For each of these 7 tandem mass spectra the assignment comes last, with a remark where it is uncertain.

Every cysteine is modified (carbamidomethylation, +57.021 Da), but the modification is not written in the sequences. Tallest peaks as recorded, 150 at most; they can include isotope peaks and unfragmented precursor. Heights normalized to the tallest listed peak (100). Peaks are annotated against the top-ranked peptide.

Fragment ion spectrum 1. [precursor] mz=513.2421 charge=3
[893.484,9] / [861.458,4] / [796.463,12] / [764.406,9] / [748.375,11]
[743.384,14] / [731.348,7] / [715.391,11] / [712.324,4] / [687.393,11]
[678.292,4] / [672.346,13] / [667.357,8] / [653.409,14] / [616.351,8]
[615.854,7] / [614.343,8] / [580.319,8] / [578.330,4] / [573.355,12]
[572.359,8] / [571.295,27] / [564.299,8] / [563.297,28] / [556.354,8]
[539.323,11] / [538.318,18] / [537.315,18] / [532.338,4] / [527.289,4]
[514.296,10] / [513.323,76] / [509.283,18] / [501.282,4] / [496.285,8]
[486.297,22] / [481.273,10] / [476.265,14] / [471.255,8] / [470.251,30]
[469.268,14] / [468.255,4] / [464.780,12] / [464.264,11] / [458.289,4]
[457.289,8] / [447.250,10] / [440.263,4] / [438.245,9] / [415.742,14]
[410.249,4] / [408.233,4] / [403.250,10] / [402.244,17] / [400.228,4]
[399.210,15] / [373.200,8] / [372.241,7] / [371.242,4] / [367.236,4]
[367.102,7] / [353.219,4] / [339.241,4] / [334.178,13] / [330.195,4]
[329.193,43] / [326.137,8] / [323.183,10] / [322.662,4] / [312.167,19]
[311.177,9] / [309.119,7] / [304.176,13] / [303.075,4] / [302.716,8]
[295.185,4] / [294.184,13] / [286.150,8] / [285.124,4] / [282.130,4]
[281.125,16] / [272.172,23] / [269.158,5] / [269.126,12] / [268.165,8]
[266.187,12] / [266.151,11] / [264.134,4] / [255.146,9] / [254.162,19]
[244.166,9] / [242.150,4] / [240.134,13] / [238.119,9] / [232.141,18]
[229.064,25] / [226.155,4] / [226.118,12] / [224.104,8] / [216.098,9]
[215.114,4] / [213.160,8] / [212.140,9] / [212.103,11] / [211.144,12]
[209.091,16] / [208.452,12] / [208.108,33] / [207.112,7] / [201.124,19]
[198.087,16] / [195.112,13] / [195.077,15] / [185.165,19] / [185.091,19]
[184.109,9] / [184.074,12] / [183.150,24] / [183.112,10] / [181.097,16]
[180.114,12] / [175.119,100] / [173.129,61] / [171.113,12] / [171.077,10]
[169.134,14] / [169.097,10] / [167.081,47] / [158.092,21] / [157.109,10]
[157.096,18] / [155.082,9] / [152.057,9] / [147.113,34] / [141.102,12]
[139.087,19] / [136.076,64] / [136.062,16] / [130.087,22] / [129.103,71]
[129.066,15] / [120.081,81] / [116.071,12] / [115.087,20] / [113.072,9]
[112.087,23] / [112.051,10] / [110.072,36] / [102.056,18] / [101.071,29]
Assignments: y1 at 175.12 | y3 at 399.21 | y4 at 470.25 | y5 at 571.30 | y5++ at 286.15 | y6 at 672.35 | b2 at 254.16 | b6 at 678.29 | y1-H2O at 157.11 | y1-NH3 at 158.09 | b4-H3PO4 at 438.25 | b5-H3PO4 at 509.28 | b5-H3PO4++ at 255.15 | b6-H3PO4 at 580.32 | b7-H3PO4 at 667.36 | b7-H3PO4++ at 334.18 | H immonium at 110.07 | R-NH3 immonium at 112.09 | y4 13C at 471.26
Proposed sequence: RPTT[Phospho]AASTTTASHR (confidence 35%); RPT[Phospho]TAASTTTASHR (confidence 35%); RPTTAAS[Phospho]TTTASHR (confidence 20%)
Positional isomers that this scan does not fully resolve.

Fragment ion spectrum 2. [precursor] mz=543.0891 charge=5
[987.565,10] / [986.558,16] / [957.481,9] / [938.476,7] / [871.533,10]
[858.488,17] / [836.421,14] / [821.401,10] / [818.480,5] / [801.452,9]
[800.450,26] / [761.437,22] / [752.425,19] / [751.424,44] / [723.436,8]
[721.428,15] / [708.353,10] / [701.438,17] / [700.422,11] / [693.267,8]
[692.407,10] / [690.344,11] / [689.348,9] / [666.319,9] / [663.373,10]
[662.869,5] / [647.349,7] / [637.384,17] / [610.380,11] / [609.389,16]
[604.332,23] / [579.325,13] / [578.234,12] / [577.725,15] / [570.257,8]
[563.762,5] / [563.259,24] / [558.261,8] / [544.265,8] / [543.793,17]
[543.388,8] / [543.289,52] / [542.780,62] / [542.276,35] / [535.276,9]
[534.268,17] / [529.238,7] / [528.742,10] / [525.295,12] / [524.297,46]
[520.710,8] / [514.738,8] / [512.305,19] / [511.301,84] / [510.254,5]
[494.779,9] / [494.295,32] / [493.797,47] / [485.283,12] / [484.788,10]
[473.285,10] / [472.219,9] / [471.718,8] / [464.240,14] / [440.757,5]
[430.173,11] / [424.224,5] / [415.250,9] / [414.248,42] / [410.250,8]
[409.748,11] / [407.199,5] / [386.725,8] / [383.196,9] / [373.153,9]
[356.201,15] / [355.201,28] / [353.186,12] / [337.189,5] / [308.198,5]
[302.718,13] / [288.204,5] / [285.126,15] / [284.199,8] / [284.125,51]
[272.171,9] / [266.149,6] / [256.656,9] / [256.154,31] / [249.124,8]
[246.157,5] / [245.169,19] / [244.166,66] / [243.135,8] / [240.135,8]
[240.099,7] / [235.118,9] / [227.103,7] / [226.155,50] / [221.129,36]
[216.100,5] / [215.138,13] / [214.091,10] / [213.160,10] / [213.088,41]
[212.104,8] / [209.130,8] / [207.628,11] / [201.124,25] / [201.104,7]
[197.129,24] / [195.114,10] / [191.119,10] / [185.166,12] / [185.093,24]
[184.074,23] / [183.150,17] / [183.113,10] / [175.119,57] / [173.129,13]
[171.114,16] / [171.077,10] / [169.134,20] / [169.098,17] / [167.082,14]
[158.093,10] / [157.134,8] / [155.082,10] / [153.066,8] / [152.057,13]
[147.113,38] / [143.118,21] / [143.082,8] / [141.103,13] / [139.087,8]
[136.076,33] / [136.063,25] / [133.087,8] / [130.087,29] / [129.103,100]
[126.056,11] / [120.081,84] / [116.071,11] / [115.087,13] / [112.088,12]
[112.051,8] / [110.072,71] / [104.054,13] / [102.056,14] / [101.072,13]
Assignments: y1 at 175.12 | y2 at 246.16 | y4 at 414.25 | y4++ at 207.63 | y5 at 511.30 | y5++ at 256.15 | y8++ at 409.75 | b6 at 524.30 | b7 at 637.38 | b8 at 751.42 | y1-NH3 at 158.09 | b14-H3PO4++ at 662.87 | b19-H2O++ at 938.48 | a7 at 609.39 | R-NH3 immonium at 112.09 | y5++ 13C at 256.66 | y8++ 13C at 410.25 | y4 13C at 415.25 | y5 13C at 512.31 | b8 13C at 752.43
Proposed sequence: RGPVGGINPPPGRS[Phospho]PTTATPPLPPAAR (confidence 60%); RGPVGGINPPPGRSPTTAT[Phospho]PPLPPAAR (confidence 10%); RGPVGGINPPPGRSPT[Phospho]TATPPLPPAAR (confidence 5%); RGPVGGINPPPGRSPTT[Phospho]ATPPLPPAAR (confidence 5%)
Positional isomers that this scan does not fully resolve.

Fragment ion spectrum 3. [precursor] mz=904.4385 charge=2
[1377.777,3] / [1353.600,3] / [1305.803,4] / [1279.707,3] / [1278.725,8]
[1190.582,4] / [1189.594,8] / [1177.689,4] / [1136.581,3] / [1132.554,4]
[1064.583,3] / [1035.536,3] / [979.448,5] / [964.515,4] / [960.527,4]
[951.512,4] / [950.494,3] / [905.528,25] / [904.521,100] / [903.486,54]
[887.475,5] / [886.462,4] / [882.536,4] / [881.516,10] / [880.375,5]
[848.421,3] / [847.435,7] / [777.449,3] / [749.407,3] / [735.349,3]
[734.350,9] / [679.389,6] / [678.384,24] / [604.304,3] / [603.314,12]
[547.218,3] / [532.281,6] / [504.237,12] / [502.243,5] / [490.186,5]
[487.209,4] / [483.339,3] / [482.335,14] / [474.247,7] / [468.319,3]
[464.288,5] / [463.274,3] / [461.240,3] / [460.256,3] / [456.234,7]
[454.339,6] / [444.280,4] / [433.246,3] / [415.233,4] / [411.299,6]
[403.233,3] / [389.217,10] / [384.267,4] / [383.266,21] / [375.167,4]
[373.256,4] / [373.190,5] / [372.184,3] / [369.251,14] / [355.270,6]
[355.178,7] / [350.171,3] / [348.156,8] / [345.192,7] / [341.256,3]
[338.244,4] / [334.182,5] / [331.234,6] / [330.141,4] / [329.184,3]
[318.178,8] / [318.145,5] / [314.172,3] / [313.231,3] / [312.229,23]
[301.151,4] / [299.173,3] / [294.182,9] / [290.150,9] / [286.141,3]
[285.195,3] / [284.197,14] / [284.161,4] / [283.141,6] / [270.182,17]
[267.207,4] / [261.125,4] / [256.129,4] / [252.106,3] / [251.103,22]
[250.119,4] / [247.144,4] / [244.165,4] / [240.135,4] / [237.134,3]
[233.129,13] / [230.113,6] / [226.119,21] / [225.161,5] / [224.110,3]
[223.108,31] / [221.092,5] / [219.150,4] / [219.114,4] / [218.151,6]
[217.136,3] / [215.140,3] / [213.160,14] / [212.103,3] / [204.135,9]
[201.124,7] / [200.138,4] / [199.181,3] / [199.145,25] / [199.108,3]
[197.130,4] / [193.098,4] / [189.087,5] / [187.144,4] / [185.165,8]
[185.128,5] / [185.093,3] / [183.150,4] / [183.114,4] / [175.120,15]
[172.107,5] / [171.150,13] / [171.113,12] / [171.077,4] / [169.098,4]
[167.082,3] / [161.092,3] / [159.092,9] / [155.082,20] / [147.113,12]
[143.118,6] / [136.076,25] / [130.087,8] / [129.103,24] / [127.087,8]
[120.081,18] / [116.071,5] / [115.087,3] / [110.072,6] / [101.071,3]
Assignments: y1 at 147.11 | y2 at 204.14 | y3 at 318.18 | y4 at 389.22 | y5 at 504.24 | y6 at 603.31 | y7 at 734.35 | y8 at 847.44 | y9 at 960.53 | y11 at 1132.55 | y12 at 1189.59 | b2 at 189.09 | y1-H2O at 129.10 | y1-NH3 at 130.09 | y3-NH3 at 301.15 | y4-NH3 at 372.18 | y5-NH3 at 487.21 | b2-H2O at 171.08 | b3-H2O at 284.16 | a2 at 161.09 | Y immonium at 136.08 | y7 13C at 735.35
Proposed sequence: STLGPYGGDLLMVDANGK (confidence 90%)
Residues whose order the peaks leave open: S1-T2, L3-Y6, G8-D9

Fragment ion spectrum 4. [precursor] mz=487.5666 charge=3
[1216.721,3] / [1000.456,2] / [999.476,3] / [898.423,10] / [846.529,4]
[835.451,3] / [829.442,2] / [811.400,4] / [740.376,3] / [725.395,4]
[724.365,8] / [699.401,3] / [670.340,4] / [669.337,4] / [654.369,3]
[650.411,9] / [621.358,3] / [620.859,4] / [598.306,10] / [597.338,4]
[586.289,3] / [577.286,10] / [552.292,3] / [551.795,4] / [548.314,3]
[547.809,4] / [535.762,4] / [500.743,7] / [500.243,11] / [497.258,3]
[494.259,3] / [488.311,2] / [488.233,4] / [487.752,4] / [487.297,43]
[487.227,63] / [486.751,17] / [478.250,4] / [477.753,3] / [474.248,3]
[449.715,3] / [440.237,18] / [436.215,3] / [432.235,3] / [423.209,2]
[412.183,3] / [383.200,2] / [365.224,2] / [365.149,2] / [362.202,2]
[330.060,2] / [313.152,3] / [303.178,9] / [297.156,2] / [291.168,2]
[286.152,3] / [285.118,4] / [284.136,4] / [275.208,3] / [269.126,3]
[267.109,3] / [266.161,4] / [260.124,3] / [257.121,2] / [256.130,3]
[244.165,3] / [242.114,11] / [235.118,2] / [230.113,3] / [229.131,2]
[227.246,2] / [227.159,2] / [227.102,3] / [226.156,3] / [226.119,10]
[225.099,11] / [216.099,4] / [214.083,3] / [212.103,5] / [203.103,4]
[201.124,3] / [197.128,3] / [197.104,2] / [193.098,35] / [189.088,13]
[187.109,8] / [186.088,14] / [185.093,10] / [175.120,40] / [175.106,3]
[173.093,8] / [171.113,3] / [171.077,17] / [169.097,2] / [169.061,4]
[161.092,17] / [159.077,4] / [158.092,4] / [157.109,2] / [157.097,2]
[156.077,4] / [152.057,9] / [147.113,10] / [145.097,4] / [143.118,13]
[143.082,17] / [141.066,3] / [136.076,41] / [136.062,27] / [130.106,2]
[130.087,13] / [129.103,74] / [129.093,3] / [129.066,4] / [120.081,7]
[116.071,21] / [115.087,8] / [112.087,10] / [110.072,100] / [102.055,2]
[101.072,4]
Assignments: y1 at 175.12 | y2 at 303.18 | y3 at 440.24 | y4 at 577.29 | y5 at 724.37 | y6 at 811.40 | y7 at 898.42 | y7++ at 449.72 | y8 at 999.48 | y8++ at 500.24 | y9++ at 535.76 | y10++ at 586.29 | b2 at 189.09 | y1-H2O at 157.11 | y1-NH3 at 158.09 | y2-NH3 at 286.15 | y3-NH3 at 423.21 | b2-H2O at 171.08 | a2 at 161.09 | int(ATS-H2O) at 242.11 | int(ATS) at 260.12 | Q immonium at 101.07 | H immonium at 110.07 | R-NH3 immonium at 112.09 | F immonium at 120.08 | y8++ 13C at 500.74
Proposed sequence: STTTATSSFHHQR (confidence 99%)
Residues whose order the peaks leave open: S1-T2

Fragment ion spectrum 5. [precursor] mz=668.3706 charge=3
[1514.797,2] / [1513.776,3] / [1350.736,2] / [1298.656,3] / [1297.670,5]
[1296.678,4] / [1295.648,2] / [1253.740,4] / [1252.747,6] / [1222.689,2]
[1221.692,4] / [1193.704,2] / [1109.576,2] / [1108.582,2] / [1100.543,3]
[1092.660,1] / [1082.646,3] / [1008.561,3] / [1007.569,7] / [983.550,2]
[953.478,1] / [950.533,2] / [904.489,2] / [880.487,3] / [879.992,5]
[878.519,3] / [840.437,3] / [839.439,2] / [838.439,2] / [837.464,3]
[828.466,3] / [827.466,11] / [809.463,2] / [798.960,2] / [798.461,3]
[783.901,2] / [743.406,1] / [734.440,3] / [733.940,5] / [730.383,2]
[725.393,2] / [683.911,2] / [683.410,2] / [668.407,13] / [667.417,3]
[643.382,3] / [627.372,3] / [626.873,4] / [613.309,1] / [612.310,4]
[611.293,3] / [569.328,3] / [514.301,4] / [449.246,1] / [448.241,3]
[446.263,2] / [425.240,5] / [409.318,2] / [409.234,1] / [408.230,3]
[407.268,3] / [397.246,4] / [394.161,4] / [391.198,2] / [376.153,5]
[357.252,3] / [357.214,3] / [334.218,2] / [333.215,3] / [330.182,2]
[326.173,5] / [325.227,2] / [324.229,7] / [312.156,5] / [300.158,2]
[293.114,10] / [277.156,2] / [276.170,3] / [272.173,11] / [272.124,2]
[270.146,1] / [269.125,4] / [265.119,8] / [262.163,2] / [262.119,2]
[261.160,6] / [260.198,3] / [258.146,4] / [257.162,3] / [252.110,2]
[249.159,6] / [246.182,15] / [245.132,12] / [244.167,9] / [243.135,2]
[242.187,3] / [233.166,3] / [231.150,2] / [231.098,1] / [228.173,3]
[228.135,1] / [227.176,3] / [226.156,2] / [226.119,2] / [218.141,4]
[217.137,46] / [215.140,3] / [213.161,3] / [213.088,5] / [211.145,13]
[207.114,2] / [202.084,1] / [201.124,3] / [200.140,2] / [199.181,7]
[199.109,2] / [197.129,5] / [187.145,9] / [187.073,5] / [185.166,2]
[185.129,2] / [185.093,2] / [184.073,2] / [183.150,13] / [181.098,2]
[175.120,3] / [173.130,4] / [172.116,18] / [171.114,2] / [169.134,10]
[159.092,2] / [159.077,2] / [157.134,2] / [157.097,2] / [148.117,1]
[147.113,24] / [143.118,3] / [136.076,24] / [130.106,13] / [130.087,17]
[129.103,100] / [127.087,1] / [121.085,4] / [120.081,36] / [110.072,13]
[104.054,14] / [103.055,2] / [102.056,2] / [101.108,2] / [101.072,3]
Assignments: y1 at 147.11 | y2 at 246.18 | y4 at 446.26 | y8 at 827.47 | y12 at 1252.75 | y12++ at 626.87 | y13++ at 683.41 | y14++ at 733.94 | y15++ at 798.46 | y16++ at 879.99 | b2 at 245.13 | y1-H2O at 129.10 | y1-NH3 at 130.09 | y2-H2O at 228.17 | y3-H2O at 357.21 | a2 at 217.14 | int(PGN) at 269.13 | int(AEV) at 300.16 | int(YET-H2O) at 376.15 | int(YET) at 394.16 | K immonium at 101.11 | E immonium at 102.06 | M immonium at 104.05 | Y immonium at 136.08 | y1-H2O 13C at 130.11 | y1 13C at 148.12 | a2 13C at 218.14 | y12++ 13C at 627.37 | y13++ 13C at 683.91 | y14++ 13C at 734.44 | y15++ 13C at 798.96 | y8 13C at 828.47 | y16++ 13C at 880.49 | y12 13C at 1253.74
Proposed sequence: MLYETIGIVRPGNIAEVK (confidence 99%)
Residues whose order the peaks leave open: M1-L2, G7-R10, P11-I14, A15-E16

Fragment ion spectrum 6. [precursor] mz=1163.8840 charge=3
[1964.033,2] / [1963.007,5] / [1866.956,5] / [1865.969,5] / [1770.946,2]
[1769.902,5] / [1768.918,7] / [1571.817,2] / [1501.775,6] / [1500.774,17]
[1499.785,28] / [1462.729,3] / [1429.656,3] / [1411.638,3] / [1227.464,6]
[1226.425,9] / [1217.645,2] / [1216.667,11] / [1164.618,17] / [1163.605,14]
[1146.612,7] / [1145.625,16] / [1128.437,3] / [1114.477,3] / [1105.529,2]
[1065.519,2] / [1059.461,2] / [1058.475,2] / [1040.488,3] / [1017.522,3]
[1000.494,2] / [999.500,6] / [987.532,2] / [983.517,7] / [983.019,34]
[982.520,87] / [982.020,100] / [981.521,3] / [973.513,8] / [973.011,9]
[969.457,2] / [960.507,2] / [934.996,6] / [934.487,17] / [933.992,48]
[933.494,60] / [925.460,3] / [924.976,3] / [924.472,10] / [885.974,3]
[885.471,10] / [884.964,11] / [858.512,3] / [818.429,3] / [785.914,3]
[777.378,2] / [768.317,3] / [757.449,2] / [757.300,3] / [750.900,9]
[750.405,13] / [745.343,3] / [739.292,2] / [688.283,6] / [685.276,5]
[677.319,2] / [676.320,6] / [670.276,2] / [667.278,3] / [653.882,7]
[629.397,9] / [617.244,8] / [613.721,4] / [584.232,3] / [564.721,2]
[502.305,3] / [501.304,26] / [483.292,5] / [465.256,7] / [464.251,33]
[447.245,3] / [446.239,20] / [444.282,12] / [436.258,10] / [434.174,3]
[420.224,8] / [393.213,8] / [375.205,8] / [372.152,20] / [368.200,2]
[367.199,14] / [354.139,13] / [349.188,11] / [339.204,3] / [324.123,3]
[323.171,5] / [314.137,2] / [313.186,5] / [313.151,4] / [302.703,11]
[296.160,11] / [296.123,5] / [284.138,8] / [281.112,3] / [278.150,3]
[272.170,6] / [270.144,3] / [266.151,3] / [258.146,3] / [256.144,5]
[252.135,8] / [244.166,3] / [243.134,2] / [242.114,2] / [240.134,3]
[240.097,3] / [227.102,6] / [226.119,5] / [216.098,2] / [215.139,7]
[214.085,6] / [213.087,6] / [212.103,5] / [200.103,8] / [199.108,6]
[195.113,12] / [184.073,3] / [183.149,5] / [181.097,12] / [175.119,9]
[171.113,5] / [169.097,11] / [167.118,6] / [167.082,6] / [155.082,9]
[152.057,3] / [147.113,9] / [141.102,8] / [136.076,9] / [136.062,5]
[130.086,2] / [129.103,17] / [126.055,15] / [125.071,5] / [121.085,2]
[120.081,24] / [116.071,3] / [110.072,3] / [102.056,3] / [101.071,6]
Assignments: y1 at 147.11 | y4 at 444.28 | y5 at 501.30 | y6 at 629.40 | y7 at 757.45 | y8 at 858.51 | y9 at 987.53 | y11 at 1145.63 | y12 at 1216.67 | y14 at 1499.79 | y14++ at 750.41 | y15++ at 785.91 | y17 at 1768.92 | y17++ at 884.96 | y18 at 1865.97 | y18++ at 933.49 | y19 at 1963.01 | y19++ at 982.02 | y20++ at 1017.52 | y1-H2O at 129.10 | y1-NH3 at 130.09 | y5-H2O at 483.29 | y18-H2O++ at 924.47 | y19-H2O++ at 973.01 | b3-H2O at 214.09 | b5-H3PO4 at 372.15 | b7-H3PO4 at 584.23 | b8-H3PO4 at 685.28 | b13-H2O at 1226.43 | b16-H3PO4 at 1429.66 | int(AP-CO) at 141.10 | int(GP) at 155.08 | int(PP-CO) at 167.12 | int(AP) at 169.10 | int(PT-CO) at 171.11 | int(PT-H2O) at 181.10 | int(PP) at 195.11 | int(PT) at 199.11 | int(PD) at 213.09 | int(ASV-H2O) at 240.13 | int(GPS) at 242.11 | int(PTA-H2O) at 252.14 | int(PW-CO) at 256.14 | int(ASV) at 258.15 | int(APP) at 266.15 | int(PTA) at 270.14 | int(PPT-H2O) at 278.15 | int(PW) at 284.14 | int(PDT-H2O) at 296.12 | int(PPT) at 296.16 | int(PDT) at 314.14 | int(PPTA) at 367.20 | int(PPPT) at 393.21 | int(PPPTA) at 464.25 | int(PDTTSD) at 617.24 | Q immonium at 101.07 | E immonium at 102.06 | int(PPTA) 13C at 368.20 | int(PPPTA) 13C at 465.26 | y5 13C at 502.31 | y14++ 13C at 750.90 | y17++ 13C at 885.47 | y17++ 13C2 at 885.97 | y18-H2O++ 13C at 924.98 | y18++ 13C at 933.99 | y18++ 13C2 at 934.49 | y18++ 13C3 at 935.00 | y19-H2O++ 13C at 973.51 | y19++ 13C at 982.52 | y19++ 13C2 at 983.02 | y19++ 13C3 at 983.52
Proposed sequence: SGSGT[Phospho]PDTTSDASVLAPPPTAPWAGTETQKGPSLK (confidence 45%); S[Phospho]GSGTPDTTSDASVLAPPPTAPWAGTETQKGPSLK (confidence 20%); SGS[Phospho]GTPDTTSDASVLAPPPTAPWAGTETQKGPSLK (confidence 10%); SGSGTPDTTS[Phospho]DASVLAPPPTAPWAGTETQKGPSLK (confidence 5%)
Positional isomers that this scan does not fully resolve.

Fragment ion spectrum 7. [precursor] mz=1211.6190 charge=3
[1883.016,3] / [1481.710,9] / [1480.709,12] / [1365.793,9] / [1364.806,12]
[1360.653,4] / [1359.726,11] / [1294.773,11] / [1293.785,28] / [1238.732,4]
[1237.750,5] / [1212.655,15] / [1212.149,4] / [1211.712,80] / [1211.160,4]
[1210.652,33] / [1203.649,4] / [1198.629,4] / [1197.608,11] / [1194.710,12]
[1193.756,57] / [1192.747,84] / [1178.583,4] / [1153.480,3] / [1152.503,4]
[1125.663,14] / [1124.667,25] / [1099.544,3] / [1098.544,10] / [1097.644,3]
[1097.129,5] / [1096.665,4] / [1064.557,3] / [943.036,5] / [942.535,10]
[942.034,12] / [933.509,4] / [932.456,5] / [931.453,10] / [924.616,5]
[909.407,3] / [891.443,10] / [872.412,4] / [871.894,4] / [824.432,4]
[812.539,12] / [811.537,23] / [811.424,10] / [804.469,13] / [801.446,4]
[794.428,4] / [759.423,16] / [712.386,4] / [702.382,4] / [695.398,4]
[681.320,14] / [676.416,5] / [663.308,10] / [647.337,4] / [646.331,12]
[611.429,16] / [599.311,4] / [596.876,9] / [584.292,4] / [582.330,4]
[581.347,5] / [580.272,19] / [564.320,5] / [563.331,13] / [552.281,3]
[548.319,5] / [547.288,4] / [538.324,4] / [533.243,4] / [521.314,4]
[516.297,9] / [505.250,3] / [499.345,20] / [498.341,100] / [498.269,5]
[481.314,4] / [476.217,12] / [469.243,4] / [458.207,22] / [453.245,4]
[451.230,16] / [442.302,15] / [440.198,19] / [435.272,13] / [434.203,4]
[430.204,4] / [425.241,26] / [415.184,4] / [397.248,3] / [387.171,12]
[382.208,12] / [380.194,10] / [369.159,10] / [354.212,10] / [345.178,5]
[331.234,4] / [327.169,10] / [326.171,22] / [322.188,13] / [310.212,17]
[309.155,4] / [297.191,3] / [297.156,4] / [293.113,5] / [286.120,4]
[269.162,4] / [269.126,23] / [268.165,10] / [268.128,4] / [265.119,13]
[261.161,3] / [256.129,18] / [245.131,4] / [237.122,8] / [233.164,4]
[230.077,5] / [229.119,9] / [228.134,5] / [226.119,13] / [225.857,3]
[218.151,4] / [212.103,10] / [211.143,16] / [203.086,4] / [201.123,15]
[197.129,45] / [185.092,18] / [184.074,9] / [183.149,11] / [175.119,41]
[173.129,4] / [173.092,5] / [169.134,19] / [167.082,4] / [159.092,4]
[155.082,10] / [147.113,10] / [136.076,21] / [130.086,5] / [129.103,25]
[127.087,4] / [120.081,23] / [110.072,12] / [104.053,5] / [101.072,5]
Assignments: y1 at 175.12 | y2 at 322.19 | y3 at 435.27 | y4 at 563.33 | y5 at 676.42 | y6 at 804.47 | y7 at 933.51 | y8 at 1064.56 | y12 at 1480.71 | b5 at 581.35 | b6 at 712.39 | b10 at 1098.54 | b11 at 1197.61 | b11++ at 599.31 | b16++ at 871.89 | b4-NH3 at 451.23 | b4-NH3++ at 226.12 | b5-NH3 at 564.32 | b7-NH3 at 794.43 | b9-H2O++ at 505.25 | Q immonium at 101.07 | M immonium at 104.05 | F immonium at 120.08 | b10 13C at 1099.54 | y12 13C at 1481.71
Proposed sequence: KPNQLMVTDAVNDDNSIIALSNNTMEQLQLFR (confidence 90%)
Residues whose order the peaks leave open: K1-L5, V7-A10, N12-S16, I17-L20, S21-T24

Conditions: Species sampled: Neurospora crassa. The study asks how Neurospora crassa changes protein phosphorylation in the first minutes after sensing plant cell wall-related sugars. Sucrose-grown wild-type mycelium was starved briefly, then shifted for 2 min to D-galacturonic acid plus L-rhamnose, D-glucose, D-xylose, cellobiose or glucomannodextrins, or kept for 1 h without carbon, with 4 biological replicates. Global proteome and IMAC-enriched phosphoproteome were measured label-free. The peptides result from digestion with trypsin. MS instrument: Q Exactive.